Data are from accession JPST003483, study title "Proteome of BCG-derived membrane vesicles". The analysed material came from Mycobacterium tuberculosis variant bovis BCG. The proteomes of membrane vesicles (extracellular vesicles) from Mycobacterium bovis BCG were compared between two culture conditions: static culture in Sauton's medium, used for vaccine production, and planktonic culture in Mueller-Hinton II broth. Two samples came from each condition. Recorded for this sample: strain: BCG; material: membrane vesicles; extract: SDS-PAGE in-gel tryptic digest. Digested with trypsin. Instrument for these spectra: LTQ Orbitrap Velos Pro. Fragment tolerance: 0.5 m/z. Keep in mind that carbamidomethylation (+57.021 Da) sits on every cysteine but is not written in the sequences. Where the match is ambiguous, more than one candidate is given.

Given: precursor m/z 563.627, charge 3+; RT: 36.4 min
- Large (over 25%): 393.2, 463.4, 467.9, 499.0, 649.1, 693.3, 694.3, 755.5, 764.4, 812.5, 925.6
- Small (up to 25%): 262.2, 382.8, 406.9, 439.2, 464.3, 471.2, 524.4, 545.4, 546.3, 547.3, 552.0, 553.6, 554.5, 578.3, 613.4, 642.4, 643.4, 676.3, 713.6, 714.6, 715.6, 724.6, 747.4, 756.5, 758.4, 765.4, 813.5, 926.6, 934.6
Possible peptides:
- LQGTELLGLADNAMSR (prob. 99%)
Calculated mass: 1687.8563 Da
Backbone bonds with an ion: 10 of 15
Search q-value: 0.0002
Source protein: Oligopeptide transport ATP-binding protein OppD (oppD, P9WQJ5)
Position in protein: 70-85
Taxon: Mycobacterium tuberculosis
Precursor neutral mass: 1687.859 Da
Peaks accounted for: y2 = 262.2, y7(2+) = 382.8, y3 = 393.2, b8(2+) = 406.9, y8(2+) = 439.2, b9(2+) = 463.4, y4 = 464.3, y9(2+) = 467.9, b10(2+) = 499.0, y10(2+) = 524.4, y5 = 578.3, b12(2+) = 613.4, b6 = 642.4, b6 M+1 = 643.4, b13(2+) = 649.1, y6-NH3 = 676.3, y6 = 693.3, y6 M+1 = 694.3, b14(2+) = 714.6, y14(2+) = 724.6, y7-NH3 = 747.4, b7 = 755.5, b7 M+1 = 756.5, y7 = 764.4, y7 M+1 = 765.4, b8 = 812.5, b8 M+1 = 813.5, b9 = 925.6, b9 M+1 = 926.6, y9 = 934.6